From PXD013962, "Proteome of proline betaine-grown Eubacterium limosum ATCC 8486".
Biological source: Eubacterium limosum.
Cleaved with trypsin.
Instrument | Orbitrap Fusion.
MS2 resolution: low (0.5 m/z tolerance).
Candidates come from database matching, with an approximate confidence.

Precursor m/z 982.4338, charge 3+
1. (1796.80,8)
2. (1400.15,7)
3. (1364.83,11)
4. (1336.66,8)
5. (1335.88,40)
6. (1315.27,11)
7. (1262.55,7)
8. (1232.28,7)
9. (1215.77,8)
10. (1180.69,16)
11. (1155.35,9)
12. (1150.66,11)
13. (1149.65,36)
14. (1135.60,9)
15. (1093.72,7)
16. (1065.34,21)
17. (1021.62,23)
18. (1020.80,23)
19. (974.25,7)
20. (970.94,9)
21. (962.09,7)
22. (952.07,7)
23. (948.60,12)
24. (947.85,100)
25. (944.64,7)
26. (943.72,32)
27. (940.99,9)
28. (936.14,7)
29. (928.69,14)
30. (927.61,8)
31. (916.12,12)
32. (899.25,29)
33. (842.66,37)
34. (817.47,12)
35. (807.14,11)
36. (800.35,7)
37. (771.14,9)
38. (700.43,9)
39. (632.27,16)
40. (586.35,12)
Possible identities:
* TDYC(cam)NYPEEAAQVAAIGDYNNPNVEK (confidence 90%)
Modified residues: carbamidomethylation on C4 | Monoisotopic mass: 2944.2821 Da | Backbone bonds with an ion: 10 of 25
Interpreted peaks: 586.35 y5, 632.27 y11++, 700.43 y6, 800.35 b6-NH3, 807.14 b14++, 817.47 b6, 842.66 b15++, 899.25 b16++, 927.61 b17++, 952.07 y18++, 1065.34 y20++, 1149.65 y10, 1150.66 y10 iso1, 1155.35 b9-NH3, 1180.69 b21++, 1262.55 y11, 1335.88 b24++, 1400.15 b25++, 1796.80 b16